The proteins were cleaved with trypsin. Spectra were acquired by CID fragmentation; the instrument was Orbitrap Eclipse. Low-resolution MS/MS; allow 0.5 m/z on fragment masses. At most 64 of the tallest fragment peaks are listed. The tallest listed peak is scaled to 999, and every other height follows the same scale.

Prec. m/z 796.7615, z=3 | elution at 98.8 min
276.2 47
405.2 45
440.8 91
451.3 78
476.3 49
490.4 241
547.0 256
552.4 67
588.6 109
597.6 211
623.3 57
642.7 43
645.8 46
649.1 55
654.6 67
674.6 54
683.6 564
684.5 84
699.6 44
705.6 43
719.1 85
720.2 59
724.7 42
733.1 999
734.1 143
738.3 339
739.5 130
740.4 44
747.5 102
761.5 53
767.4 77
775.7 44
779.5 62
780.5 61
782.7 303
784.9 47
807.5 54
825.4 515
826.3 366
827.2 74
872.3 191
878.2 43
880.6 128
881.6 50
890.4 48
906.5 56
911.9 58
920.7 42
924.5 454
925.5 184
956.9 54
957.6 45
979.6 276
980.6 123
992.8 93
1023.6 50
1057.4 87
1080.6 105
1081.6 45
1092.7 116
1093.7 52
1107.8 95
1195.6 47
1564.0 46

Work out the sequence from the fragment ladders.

The neutral mass calculated from the precursor m/z 796.7615 and charge 3+ is 2387.263 Da.

y ladder from the C-terminus, baseline water + proton = 19.018:
y2 276.2: +257.2 = a mass that would fit A + W, or C(+57.02) + P, or E + Q, or R + T
y3 405.2: +129.0 = E
y4 476.3: +71.1 = A
y5 623.3: +147.0 = maybe F, or M(+15.99)
y6 738.3: +115.0 = D
y7 825.4: +87.1 = S
y8 924.5: +99.1 = V
y9 1023.6: +99.1 = V
y10 1080.6: +57.0 = G
y11 1195.6: +115.0 = D
Subtracting the last y ion from MH+: 1192.7 = a gap, left open

b ladder, starting at 1.007 for a proton, read from the N-terminus:
b? 767.4: +766.4 = a gap, left open
b? 880.6: +113.2 = L/I
b? 979.6: +99.0 = V
b? 1092.7: +113.1 = L/I
b? 1564.0: +471.3 = a gap, left open

Joining the ladders at b 1092.7 and y 1195.6: 101.0 = T

What the steps support is [766.4 Da]LVLTDGVVSD[147.0 Da]AE[257.2 Da]; they leave the rest open. Read L as L or I.

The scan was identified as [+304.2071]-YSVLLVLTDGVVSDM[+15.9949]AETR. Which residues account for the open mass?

Gap 766.4 -> [+304.2071]-YSVL (766.455)
Gap 147.0 -> M[+15.9949] (147.035)
Gap 257.2 -> TR (257.149)
Peptide mass: 2387.258 Da (calculated).

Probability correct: 0.99
Peak identities: 276.2 y2, 405.2 y3, 440.8 b5^2, 476.3 y4, 490.4 b6^2, 547.0 b7^2, 597.6 b8^2, 623.3 y5, 674.6 b10-H2O^2, 683.6 b10^2, 705.6 y13^2, 733.1 b11^2, 738.3 y6, 739.5 y6 M+1, 767.4 b4, 782.7 b12^2, 825.4 y7, 880.6 b5, 881.6 b5 M+1, 906.5 y8-H2O, 924.5 y8, 925.5 y8 M+1, 979.6 b6, 980.6 b6 M+1, 992.8 b16^2, 1023.6 y9, 1057.4 b17^2, 1080.6 y10, 1081.6 y10 M+1, 1092.7 b7, 1093.7 b7 M+1, 1107.8 b18^2, 1195.6 y11, 1564.0 b12